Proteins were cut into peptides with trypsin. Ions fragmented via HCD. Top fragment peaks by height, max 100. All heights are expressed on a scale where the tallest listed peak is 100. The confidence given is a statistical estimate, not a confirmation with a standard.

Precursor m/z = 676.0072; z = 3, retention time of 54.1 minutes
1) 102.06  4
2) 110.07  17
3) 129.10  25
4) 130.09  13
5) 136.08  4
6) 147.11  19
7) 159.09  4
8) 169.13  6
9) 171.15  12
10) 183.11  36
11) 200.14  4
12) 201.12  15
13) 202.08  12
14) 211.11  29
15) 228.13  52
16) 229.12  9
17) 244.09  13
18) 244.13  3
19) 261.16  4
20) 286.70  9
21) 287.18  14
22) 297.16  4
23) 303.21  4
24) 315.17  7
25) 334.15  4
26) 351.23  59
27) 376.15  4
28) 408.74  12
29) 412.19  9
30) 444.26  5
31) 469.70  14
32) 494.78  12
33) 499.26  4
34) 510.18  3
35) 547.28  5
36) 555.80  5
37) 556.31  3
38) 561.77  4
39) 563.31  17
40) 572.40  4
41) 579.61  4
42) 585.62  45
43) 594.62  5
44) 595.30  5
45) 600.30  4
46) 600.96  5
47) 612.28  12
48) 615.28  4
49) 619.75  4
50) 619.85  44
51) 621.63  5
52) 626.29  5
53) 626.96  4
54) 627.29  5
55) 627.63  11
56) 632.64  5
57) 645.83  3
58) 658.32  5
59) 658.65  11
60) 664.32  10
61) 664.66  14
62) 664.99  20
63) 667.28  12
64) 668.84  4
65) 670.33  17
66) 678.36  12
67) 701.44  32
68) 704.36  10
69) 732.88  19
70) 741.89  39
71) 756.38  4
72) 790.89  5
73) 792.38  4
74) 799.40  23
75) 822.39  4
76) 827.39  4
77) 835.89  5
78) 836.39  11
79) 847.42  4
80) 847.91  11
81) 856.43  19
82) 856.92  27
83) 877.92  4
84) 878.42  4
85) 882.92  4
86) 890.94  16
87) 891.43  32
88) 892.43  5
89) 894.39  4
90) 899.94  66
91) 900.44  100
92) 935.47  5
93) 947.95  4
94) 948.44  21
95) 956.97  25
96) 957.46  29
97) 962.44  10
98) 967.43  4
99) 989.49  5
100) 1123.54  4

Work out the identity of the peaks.
147.11 [y1]; 572.40 [y4]; 286.70 [y4++]; 701.44 [y5]; 351.23 [y5++]; 408.74 [y6++]; 444.26 [y7++]; 494.78 [y8++]; 563.31 [y9++]; 619.85 [y10++]; 741.89 [y12++]; 799.40 [y13++]; 856.43 [y14++]; 899.94 [y15++]; 956.97 [y16++]; 228.13 [b2]; 315.17 [b3]; 129.10 [y1-H2O]; 130.09 [y1-NH3]; 668.84 [y11-NH3++]; 732.88 [y12-H2O++]; 790.89 [y13-NH3++]; 847.42 [y14-H2O++]; 847.91 [y14-NH3++]; 890.94 [y15-H2O++]; 891.43 [y15-NH3++]; 947.95 [y16-H2O++]; 948.44 [y16-NH3++]; 211.11 [b2-NH3]; 297.16 [b3-H2O]; 412.19 [b4-NH3]; 200.14 [a2]; 287.18 [a3]; 670.33 [precursor-NH3+++]; 201.12 [int(DI-CO)]; 202.08 [int(NS)]; 229.12 [int(DI)]; 102.06 [E immonium]; 110.07 [H immonium]; 856.92 [y14++ isotope]; 900.44 [y15++ isotope]

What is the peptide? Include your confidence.
1. LNSNDEDIHTAN[+0.9840]ERRLK - 99%